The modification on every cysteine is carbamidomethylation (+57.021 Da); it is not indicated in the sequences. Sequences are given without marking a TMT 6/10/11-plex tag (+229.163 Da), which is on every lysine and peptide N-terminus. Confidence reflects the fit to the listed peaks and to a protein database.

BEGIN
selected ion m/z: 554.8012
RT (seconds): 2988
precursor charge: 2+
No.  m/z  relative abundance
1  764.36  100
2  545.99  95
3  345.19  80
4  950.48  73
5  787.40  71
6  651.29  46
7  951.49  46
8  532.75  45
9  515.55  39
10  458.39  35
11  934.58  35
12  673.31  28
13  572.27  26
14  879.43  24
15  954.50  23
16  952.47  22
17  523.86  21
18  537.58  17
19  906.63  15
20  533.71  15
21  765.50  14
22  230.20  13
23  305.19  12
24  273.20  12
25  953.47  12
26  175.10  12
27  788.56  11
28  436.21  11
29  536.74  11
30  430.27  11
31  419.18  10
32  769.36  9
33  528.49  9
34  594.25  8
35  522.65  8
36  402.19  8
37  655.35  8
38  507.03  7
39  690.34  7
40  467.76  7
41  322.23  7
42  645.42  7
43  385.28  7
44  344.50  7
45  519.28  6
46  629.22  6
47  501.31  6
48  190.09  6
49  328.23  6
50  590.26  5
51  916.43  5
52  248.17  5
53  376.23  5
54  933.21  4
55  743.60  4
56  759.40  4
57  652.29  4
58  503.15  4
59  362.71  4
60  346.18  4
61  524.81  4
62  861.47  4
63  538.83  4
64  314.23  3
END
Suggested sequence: DLGGTNFR 0.99
Elemental formula: C45[13C]4H78N13[15N]O15
Precursor error: +0.3 ppm
Matched intensity: 56%
Backbone bonds with an ion: 7 of 7
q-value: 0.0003
Measured neutral mass: 1107.588 Da
Residues the ladder does not order: none
Annotated peaks: 175.10 is y1+; 322.23 is y2+; 436.21 is y3+; 594.25 is y5+; 651.29 is y6+; 764.36 is y7+; 345.19 is b1+; 458.39 is b2+; 572.27 is b4+; 673.31 is b5+; 787.40 is b6+; 934.58 is b7+; 305.19 is y2-NH3+; 419.18 is y3-NH3+; 519.28 is y4-H2O+; 655.35 is b5-H2O+; 769.36 is b6-H2O+; 916.43 is b7-H2O+; 430.27 is a2+; 645.42 is a5+; 759.40 is a6+; 545.99 is parent-H2O++; 652.29 is y6+ isotope; 765.50 is y7+ isotope; 788.56 is b6+ isotope

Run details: The origin of the sample is Homo sapiens. Recorded for this sample: material: bronchoalveolar lavage fluid supernatant; mixed groups: active TB pretreatment and end of treatment in one TMT set; extract: albumin and IgG depleted, C18 StageTip fractionated peptides; fraction: fraction 3. The proteins underwent trypsin digestion. The peptide ions were fragmented by CID; the mass spectrometer was Orbitrap Fusion Lumos. Fragments were measured at unit resolution, so match them within 0.5 m/z.